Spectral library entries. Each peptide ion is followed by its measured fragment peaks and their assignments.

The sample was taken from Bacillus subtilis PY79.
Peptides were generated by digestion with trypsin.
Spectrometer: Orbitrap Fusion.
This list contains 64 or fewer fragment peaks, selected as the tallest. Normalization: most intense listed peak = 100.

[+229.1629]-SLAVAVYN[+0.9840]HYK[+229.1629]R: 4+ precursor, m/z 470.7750
(110.071,11) "imm. H"
(120.081,3)
(136.076,10) "imm. Y"
(143.118,8) "int. AV-CO"
(171.113,3) "int. AV"
(175.119,10) "y_1"
(176.160,3)
(230.171,23) "cleaved tag"
(248.181,17)
(253.093,2) "int. N[+0.9840]H"
(259.266,65)
(281.184,3)
(289.208,3) "a_1"
(317.203,19) "b_1"
(358.230,7)
(376.277,13)
(386.262,3)
(402.292,10) "a_2"
(412.277,3) "b_2-H2O"
(416.158,4) "int. YN[+0.9840]H"
(430.287,51) "b_2"
(443.241,3)
(473.330,15) "a_3"
(489.361,4)
(500.323,3)
(501.325,100) "b_3"
(515.352,4) "y_2-NH3"
(525.314,3)
(562.363,3)
(572.399,6) "a_4"
(596.330,3)
(600.394,38) "b_4"
(635.410,4)
(657.349,3)
(671.431,19) "b_5"
(674.371,9)
(678.416,6) "y_3-NH3"
(695.447,6) "y_3"
(766.494,8)
(772.469,4)
(815.476,10) "y_4-NH3"
(832.502,91) "y_4"
(930.504,4) "y_5-NH3"
(940.087,6)
(940.617,15)
(947.531,21) "y_5"
(952.465,8)
(975.533,3)
(1051.536,4)
(1052.535,10)
(1092.566,6)
(1105.552,4)
(1110.590,63) "y_6"
(1122.569,14)
(1192.636,3) "y_7-NH3"
(1209.661,43) "y_7"
(1220.662,3)
(1262.689,7)
(1280.698,66) "y_8"
(1327.711,4)
(1379.766,7) "y_9"
(1564.912,3)
(1721.039,6)
(1770.254,8)
Match confidence: 0.99